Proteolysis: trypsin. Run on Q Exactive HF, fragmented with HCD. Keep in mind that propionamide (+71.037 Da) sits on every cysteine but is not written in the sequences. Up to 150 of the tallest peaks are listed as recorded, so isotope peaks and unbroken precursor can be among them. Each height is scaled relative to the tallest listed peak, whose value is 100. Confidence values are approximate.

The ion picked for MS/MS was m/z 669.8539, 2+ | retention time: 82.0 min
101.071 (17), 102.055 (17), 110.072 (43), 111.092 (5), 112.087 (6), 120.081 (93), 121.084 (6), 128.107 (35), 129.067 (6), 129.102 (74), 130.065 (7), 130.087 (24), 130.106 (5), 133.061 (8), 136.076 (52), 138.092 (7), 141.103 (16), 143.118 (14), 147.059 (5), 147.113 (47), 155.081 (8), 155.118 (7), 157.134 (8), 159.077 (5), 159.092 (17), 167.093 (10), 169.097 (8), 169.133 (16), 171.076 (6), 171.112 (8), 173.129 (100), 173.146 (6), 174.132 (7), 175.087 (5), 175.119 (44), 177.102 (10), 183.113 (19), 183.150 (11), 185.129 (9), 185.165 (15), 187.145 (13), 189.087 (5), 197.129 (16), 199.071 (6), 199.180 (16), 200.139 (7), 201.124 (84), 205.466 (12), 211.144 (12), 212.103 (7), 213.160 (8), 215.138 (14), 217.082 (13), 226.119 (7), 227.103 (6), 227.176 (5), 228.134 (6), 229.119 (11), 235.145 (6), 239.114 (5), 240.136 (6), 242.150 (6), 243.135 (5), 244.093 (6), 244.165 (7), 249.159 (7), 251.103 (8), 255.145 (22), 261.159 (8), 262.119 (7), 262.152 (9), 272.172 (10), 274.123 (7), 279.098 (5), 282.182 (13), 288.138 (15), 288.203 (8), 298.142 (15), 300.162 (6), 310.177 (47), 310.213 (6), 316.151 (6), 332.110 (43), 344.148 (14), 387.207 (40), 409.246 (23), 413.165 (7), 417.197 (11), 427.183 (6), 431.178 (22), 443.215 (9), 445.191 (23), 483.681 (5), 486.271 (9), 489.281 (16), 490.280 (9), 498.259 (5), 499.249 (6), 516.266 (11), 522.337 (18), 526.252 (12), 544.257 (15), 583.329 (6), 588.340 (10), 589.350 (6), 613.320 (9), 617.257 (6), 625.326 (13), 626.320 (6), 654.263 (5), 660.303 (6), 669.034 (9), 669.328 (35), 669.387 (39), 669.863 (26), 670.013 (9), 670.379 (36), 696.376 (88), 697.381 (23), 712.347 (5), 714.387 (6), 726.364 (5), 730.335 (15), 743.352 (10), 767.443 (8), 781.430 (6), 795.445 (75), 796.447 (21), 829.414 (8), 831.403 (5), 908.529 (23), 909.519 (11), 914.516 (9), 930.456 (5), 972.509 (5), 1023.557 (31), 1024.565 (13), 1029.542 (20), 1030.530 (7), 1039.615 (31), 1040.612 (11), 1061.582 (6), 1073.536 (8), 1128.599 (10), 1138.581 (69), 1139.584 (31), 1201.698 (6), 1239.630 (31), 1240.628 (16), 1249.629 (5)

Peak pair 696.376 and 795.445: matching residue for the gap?
For a gap of 99.069, the match is valine (V), with residue mass 99.068.

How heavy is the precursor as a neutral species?
Evaluating 2 × (m/z − 1.00728) gives 1337.693 Da.

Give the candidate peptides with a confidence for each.
VTDDLVCLVYK (high)

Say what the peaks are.
* 129.102 = y1-H2O
* 130.087 = y1-NH3
* 130.106 = y1-H2O iso1
* 136.076 = imm(Y)
* 147.113 = y1
* 173.129 = a2
* 174.132 = a2 iso1
* 183.113 = b2-H2O
* 185.165 = LV-CO internal
* 189.087 = TD-CO internal
* 199.071 = TD-H2O internal
* 201.124 = b2
* 213.160 = LV internal
* 217.082 = TD internal
* 229.119 = DL internal
* 274.123 = VC internal
* 288.138 = CL internal
* 298.142 = b3-H2O
* 310.177 = y2
* 316.151 = b3
* 332.110 = TDD internal
* 344.148 = DDL internal
* 387.207 = LVC internal
* 409.246 = y3
* 413.165 = b4-H2O
* 431.178 = b4
* 443.215 = DDLV internal
* 445.191 = TDDL internal
* 516.266 = a5
* 526.252 = b5-H2O
* 544.257 = b5
* 625.326 = b6-H2O
* 696.376 = y5
* 697.381 = y5 iso1
* 795.445 = y6
* 796.447 = y6 iso1
* 908.529 = y7
* 930.456 = b8
* 1023.557 = y8
* 1024.565 = y8 iso1
* 1138.581 = y9
* 1139.584 = y9 iso1
* 1239.630 = y10
* 1240.628 = y10 iso1

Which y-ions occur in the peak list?
y1, y2, y3, y5, y6, y7, y8, y9 and y10.